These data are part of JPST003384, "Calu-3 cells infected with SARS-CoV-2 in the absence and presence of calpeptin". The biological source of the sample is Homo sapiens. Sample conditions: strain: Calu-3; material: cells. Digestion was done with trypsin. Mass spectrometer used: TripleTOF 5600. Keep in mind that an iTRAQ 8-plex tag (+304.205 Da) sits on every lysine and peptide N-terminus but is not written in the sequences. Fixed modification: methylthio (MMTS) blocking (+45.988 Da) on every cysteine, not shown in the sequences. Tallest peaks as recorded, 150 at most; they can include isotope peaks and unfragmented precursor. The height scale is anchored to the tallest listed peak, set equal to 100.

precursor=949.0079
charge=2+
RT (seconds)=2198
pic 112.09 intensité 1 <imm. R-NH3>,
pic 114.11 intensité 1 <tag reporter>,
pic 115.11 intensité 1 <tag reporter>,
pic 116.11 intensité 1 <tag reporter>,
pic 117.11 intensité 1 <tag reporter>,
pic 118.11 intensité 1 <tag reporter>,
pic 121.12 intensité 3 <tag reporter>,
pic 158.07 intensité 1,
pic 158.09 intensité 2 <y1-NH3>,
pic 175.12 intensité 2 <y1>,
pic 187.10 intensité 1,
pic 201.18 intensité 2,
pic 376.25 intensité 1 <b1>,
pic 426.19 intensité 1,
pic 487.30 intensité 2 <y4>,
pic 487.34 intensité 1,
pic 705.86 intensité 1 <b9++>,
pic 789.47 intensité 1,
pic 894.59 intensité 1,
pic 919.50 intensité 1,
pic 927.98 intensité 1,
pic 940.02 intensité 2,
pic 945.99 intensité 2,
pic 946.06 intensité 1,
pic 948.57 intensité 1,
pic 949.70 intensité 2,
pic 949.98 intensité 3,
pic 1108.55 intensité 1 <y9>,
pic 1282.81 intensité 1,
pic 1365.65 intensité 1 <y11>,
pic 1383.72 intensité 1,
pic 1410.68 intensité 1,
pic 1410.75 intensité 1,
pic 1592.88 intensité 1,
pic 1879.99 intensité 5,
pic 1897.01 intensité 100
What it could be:
1. ARQEELYSELQAR [strong]
Mods: only the fixed ones
Formula: C74[13C]7H133N24[15N]O27
Calculated mass: 1896.0008 Da
Matched intensity: 13%
Cleavages seen: 5 of 12
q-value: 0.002
Organism: Homo sapiens